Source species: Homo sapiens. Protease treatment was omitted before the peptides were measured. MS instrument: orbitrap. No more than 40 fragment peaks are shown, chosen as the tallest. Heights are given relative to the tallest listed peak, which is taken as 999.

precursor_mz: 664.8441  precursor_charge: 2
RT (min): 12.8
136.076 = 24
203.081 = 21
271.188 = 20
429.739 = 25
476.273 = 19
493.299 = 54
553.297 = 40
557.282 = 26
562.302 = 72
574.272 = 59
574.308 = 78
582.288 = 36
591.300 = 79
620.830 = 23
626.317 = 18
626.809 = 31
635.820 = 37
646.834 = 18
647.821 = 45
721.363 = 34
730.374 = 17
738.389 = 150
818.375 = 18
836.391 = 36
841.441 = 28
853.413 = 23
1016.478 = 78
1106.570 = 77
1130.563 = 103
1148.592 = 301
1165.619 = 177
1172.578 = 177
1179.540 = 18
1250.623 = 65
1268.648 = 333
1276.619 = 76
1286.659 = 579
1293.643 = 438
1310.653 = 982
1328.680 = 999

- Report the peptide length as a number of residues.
  The peptide is 10 residues long.

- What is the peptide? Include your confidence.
  RRYDRKQSGY (confident, 99%)

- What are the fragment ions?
  1328.680 prec | 1172.578 y9 | 738.389 y6 | 591.300 b4 | 1016.478 y8 | 574.308 b9(2+) | 574.272 b4-NH3 | 582.288 y5 | 836.391 y7-NH3 | 721.363 y6-NH3 | 429.739 b6-NH3(2+) | 136.076 immonium Y | 853.413 y7 | 476.273 b3 | 730.374 b5-NH3